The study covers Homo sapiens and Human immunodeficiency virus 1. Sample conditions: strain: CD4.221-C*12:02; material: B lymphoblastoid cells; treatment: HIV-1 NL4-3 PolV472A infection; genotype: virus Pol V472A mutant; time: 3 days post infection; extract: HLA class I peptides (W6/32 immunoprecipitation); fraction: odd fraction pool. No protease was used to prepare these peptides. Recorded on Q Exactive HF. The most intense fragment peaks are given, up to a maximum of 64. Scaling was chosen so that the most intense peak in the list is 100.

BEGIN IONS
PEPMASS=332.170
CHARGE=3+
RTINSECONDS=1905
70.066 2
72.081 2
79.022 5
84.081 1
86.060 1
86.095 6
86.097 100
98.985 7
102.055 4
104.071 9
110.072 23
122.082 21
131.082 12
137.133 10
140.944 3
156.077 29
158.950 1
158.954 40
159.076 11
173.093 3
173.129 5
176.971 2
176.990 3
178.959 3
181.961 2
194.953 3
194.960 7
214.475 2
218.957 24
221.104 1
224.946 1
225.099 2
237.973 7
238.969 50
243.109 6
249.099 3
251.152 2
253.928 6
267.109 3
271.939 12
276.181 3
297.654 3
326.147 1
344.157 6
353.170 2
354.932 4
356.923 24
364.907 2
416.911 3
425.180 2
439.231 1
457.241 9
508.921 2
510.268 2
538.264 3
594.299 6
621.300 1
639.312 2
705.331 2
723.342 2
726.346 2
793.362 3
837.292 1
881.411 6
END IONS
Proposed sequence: ISAEHLTSH, probability 0.99
PTMs: none | Molecular formula: C42H67N13O15 | Monoisotopic mass: 993.4880 Da | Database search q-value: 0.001 | Protein: Muscleblind-like protein 1 (MBNL1, Q9NR56) | Species: Homo sapiens | Neutral mass: 993.488 Da
Assigned peaks:
156.077 y1 +H
243.109 y2 +S
344.157 y3 +T
457.241 y4 +L
594.299 y5 +H
297.654 y5^2
723.342 y6 +E
881.411 y8 +SA
538.264 b5
225.099 y2-18
326.147 y3-18
439.231 y4-18
705.331 y6-18
353.170 y6-18^2
173.129 a2
510.268 a5
425.180 internal-SAEH
86.097 Imm-L/I
102.055 Imm-E
110.072 Imm-H